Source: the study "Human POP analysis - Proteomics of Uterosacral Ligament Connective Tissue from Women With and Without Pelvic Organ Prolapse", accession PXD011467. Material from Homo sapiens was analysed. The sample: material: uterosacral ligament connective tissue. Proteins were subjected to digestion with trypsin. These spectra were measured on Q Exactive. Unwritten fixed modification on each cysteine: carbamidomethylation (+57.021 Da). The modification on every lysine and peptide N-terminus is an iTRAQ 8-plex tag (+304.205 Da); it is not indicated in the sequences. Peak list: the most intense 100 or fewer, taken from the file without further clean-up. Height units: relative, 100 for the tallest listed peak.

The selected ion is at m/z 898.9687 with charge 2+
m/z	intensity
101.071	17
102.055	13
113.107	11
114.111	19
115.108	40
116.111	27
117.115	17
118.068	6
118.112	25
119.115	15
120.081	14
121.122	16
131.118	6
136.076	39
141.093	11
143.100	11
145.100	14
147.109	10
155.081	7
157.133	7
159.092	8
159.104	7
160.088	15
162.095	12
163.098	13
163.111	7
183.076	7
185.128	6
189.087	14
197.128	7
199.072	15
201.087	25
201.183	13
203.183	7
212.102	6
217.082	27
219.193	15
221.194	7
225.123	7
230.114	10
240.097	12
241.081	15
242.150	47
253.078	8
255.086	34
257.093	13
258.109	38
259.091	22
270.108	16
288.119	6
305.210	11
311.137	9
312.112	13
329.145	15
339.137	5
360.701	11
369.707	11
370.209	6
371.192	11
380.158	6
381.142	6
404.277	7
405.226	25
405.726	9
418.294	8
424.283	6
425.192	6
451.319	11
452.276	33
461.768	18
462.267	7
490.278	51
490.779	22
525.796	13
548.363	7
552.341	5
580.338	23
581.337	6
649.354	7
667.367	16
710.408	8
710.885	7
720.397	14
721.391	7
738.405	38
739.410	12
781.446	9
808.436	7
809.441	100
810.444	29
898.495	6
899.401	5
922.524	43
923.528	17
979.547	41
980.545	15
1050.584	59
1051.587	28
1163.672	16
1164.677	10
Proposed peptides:
* FQSAAIGALQEASEA | 99%
Modifications: only the fixed ones; Elemental formula: C71[13C]7H125N20[15N]O27; Calculated monoisotopic mass: 1795.9259 Da; Intensity explained: 54%; Bonds covered: 9 of 14; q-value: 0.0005
Explained peaks:
ion	m/z
b1	452.276
b2	580.338
b3	667.367
b4	738.405
b5	809.441
b6	922.524
b7	979.547
b8	1050.584
b9	1163.672
y2-H2O	201.087
y3-H2O	288.119
b3-H2O	649.354
b4-H2O	720.397
a1	424.283
a2	552.341
a4	710.408
a5	781.446
internal SAA-H2O	212.102
internal SAA	230.114
internal AIG	242.150
internal QEA	329.145
internal GALQ	370.209
internal LQE	371.192
Imm-Q	101.071
Imm-E	102.055
intact tag	305.210
reporter ion	113.107
reporter ion	114.111
reporter ion	115.108
reporter ion	116.111
reporter ion	117.115
reporter ion	118.112
reporter ion	119.115
reporter ion	121.122
b2 iso1	581.337
b4 iso1	739.410
b5 iso1	810.444
b6 iso1	923.528
b7 iso1	980.545
b8 iso1	1051.587
b9 iso1	1164.677